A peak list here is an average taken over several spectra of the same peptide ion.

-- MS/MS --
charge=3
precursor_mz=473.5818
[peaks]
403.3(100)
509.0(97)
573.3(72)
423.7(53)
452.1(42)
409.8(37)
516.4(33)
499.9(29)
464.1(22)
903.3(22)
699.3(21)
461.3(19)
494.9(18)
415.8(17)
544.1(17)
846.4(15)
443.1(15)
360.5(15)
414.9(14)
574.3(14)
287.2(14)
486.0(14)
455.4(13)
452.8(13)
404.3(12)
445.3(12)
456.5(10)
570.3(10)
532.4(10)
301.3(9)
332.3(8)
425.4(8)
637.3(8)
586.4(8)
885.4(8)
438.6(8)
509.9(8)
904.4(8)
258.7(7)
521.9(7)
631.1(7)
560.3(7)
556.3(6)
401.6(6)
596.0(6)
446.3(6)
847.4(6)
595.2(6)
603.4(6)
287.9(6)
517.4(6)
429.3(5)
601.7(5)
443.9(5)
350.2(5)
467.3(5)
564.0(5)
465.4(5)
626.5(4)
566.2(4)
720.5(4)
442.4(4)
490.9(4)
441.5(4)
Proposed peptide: MAELEKSNIQQK (probable, 95%)
Matched intensity: 44%
Bonds covered: 6 of 11
Assignments: b3+ 332.3; y3+ 403.3; y3+ isotope 404.3; y7++ 423.7; b4+ 445.3; b8++ 452.1; b9-H2O++ 499.9; b9++ 509.0; y4+ 516.4; y4+ isotope 517.4; b5-H2O+ 556.3; b11++ 637.3; b8+ 903.3; b8+ isotope 904.4

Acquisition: The biological source of the sample is Schizosaccharomyces pombe. The technique used to fragment the peptides was CID. Fragment tolerance: 0.5 m/z.